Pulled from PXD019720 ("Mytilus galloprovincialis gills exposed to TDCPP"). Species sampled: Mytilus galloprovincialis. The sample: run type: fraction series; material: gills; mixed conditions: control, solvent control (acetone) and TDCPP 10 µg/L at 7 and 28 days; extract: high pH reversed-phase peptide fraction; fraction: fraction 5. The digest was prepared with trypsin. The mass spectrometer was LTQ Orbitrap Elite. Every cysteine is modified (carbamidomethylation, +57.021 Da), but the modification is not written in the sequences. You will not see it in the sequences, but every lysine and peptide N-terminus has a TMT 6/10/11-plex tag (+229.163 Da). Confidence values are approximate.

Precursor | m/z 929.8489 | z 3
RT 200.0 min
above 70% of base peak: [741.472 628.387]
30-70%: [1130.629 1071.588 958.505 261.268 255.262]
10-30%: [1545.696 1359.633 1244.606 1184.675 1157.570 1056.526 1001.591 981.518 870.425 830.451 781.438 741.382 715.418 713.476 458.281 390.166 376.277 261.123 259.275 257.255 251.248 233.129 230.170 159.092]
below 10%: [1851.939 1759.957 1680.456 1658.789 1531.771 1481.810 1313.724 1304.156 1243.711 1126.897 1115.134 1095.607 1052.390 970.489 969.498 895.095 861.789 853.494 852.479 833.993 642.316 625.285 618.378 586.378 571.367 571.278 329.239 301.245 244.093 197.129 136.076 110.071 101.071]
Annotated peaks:
mz,ion
101.071,immonium Q
136.076,immonium Y
230.170,intact tag
301.245,a(1)+
329.239,b(1)+
376.277,y(1)+
586.378,b(4)+
618.378,y(4)+
715.418,b(5)+
781.438,y(5)+
830.451,b(6)+
852.479,y(6)+
958.505,b(7)+
981.518,y(7)+
1071.588,b(8)+
1184.675,b(9)+
What it could be:
* VGSLEDQIIQANPVLEAYGNAK	near certain
Chemical formula: C118[13C]8H205N29[15N]2O39
Backbone bonds with an ion: 12 of 21
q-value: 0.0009
Likely co-fragmented peptide: VELGIPYELWDSTSVEVAHMQR/3 at m/z 930.14, with b(2)+ 458.281, y(4)+ 571.278, b(3)+ 571.367, b(4)+ 628.387, y(5)+ 642.316, y(6)+ 741.382, b(5)+ 741.472, y(7)+ 870.425, y(8)+ 969.498, b(7)+ 1001.591, y(9)+ 1056.526, b(8)+ 1130.629, y(10)+ 1157.570, b(9)+ 1243.711, y(11)+ 1244.606, y(12)+ 1359.633, y(14)+ 1658.789